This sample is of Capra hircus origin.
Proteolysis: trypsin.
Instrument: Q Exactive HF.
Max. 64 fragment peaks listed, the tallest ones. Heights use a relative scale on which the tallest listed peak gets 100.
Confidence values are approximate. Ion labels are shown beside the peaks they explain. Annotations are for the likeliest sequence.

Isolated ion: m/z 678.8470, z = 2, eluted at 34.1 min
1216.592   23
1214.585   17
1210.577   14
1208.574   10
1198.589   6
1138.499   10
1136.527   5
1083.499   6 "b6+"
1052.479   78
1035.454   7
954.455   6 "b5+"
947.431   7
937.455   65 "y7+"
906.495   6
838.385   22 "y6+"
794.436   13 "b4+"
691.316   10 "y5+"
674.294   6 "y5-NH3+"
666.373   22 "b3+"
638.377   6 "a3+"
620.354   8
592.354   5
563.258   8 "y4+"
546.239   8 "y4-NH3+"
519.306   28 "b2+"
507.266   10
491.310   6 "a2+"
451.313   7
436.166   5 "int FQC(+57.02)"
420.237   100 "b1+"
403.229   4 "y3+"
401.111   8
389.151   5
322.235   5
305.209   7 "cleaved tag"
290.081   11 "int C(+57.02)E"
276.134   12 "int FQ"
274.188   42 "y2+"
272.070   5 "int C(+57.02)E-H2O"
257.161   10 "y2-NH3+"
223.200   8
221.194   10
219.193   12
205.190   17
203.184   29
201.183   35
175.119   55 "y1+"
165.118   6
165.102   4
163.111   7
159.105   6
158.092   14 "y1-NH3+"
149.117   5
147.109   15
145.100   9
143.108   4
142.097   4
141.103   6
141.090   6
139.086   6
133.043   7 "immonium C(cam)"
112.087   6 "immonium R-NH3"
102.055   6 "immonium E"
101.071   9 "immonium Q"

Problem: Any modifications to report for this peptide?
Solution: Yes, report an iTRAQ 8-plex tag on the N-terminus and carbamidomethylation on C5.

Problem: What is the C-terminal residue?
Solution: Arginine (R).

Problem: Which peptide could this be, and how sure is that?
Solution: (+304.21)-DVFQC(+57.02)EVR
Assignment confidence: 0.99

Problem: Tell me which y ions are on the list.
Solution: y1, y2, y3, y4, y5, y6 and y7.

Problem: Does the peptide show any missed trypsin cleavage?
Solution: Missed sites: 0.